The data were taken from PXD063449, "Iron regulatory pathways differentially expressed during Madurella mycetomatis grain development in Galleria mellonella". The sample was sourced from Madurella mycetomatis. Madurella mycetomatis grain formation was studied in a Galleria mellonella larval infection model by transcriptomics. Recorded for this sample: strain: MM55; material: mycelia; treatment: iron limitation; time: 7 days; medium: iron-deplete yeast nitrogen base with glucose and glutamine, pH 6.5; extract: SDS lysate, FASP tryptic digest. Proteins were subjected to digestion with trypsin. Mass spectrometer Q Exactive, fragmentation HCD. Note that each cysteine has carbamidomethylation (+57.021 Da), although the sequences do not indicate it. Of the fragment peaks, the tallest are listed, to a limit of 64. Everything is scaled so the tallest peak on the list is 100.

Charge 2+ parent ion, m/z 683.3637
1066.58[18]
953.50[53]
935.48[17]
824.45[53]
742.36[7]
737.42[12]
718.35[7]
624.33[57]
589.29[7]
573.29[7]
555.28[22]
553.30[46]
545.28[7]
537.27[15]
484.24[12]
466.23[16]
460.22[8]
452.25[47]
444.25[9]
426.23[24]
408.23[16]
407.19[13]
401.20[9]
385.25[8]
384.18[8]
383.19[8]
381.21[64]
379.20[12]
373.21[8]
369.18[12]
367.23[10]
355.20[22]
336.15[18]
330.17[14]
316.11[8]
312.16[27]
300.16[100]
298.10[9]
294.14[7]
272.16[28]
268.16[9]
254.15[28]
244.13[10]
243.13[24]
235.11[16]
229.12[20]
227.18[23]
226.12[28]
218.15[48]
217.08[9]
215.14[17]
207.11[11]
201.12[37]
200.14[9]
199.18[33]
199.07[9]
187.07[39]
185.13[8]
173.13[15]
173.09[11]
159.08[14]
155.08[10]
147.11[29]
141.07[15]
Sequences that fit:
#1 ADLLESIATAYAK - 0.99
Modifications: none
Chemical formula: C61H100N14O21
Precursor mass error: -4.3 ppm
Protein match: Orotate phosphoribosyltransferase (MMYC01_205553, A0A175W272)
Protein positions: 46-58
Precursor neutral mass: 1364.713 Da
Order not fixed by the main ion series: A1-D2
Fragment annotation: {"b3": 300.16, "y3": 381.21, "y6": 624.33, "y9": 953.50, "y8": 824.45, "y2": 218.15, "y4": 452.25, "y5": 553.30, "b2": 187.07, "y2-NH3": 201.12, "int. LL-CO": 199.18, "y1": 147.11, "int. ATA-H2O": 226.12, "a3": 272.16, "int. LES-H2O": 312.16, "int. LE": 243.13, "int. LL": 227.18, "int. DL": 229.12, "y10": 1066.58, "int. TAY": 336.15, "y9-H2O": 935.48, "int. LE-CO": 215.14, "int. AY": 235.11, "int. LES": 330.17, "a2": 159.08, "int. ATAY": 407.19, "y7": 737.42, "int. AY-CO": 207.11, "int. AT": 173.09, "int. ATA": 244.13, "int. AT-H2O": 155.08, "int. ESIA": 401.20, "y2-H2O": 200.14, "int. ES-H2O": 199.07, "int. ES": 217.08, "int. IA": 185.13, "int. SIAT": 373.21}